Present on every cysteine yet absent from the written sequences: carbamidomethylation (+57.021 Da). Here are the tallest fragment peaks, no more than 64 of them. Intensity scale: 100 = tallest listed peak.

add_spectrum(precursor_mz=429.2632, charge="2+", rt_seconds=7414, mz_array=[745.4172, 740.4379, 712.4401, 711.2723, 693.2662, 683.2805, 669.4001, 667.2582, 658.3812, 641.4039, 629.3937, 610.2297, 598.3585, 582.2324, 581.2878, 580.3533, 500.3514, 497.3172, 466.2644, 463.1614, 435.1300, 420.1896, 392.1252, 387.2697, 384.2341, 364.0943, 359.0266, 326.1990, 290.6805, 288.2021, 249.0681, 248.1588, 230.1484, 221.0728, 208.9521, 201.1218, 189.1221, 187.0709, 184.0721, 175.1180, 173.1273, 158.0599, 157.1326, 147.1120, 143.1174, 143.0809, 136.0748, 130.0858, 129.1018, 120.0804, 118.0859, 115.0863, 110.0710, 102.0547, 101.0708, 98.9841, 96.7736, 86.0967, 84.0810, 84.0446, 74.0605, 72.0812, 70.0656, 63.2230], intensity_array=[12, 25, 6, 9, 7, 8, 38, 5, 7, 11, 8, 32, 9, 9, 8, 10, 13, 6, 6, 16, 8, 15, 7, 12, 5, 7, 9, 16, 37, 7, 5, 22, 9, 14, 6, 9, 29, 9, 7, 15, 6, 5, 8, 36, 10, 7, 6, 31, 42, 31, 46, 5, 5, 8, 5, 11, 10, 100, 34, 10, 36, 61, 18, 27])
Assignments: {"118.0859": "y1 +V", "189.1221": "y2 +A", "384.2341": "b3 +RIN", "497.3172": "b4 +I", "598.3585": "b5 +T", "669.4001": "b6 +A", "740.4379": "b7 +A", "580.3533": "b5-H2O", "290.6805": "b5-H2O 2+", "326.1990": "b6-H2O 2+", "641.4039": "a6", "712.4401": "a7", "72.0812": "immonium V", "74.0605": "immonium T", "86.0967": "immonium L/I"}
Rank 1: RINITAAV
Conf.: fairly high, 95%
Precursor mass error: -1.4 ppm | Matched intensity: 41% | Stretches of unproven order: R1-N3

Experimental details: The digestion used trypsin. Instrument: Q Exactive; fragmentation: HCD.